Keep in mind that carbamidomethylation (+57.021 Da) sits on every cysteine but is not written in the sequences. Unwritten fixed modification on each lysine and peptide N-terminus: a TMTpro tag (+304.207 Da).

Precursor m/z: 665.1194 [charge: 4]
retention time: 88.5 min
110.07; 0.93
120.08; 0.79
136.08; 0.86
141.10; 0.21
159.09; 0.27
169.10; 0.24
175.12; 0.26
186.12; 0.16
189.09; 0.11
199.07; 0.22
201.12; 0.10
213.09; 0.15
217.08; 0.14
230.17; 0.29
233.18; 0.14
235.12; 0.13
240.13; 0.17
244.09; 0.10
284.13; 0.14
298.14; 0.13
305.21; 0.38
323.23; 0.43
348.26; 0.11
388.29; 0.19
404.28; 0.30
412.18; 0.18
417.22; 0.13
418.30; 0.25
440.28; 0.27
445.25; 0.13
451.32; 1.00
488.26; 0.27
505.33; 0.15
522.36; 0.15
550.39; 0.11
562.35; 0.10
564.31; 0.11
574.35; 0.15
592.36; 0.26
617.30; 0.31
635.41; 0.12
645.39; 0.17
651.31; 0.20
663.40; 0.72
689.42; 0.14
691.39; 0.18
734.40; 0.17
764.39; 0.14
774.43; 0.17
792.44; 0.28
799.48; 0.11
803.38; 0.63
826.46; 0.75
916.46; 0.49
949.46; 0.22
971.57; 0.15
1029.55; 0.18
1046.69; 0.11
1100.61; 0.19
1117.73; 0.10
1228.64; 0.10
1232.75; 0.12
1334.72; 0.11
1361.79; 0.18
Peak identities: 175.12 y1, 445.25 y4, 799.48 y8, 971.57 y10, 1100.61 y11, 1334.72 y13, 418.30 b1, 505.33 b2, 562.35 b3, 691.39 b4, 792.44 b5, 774.43 b5-18, 663.40 a4, 110.07 immonium H, 120.08 immonium F, 305.21 whole tag
Top candidate: ISGETIFVTAPHEATAGIIGVNR
Est. probability: 0.99
Close rivals: none close
Modified residues: only the fixed ones
Elemental formula: C112[13C]7H194N30[15N]2O36
Calculated monoisotopic mass: 2656.4509 Da
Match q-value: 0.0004
Protein: Clathrin heavy chain 1 (Cltc, P11442)
Order not shown by the fragments: I6-A10, P11-H12, A14-T15, A16-I19, G20-N22

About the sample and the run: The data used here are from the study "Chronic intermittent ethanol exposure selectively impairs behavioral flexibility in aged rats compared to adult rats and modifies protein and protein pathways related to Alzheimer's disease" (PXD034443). The origin of the sample is Rattus norvegicus. Recorded for this sample: material: hippocampus; time: young adult (8 weeks old at start); tmt mix: ethanol gavage and water gavage rats; fraction: 9. Protease for the digest: trypsin. Recorded on Q Exactive HF.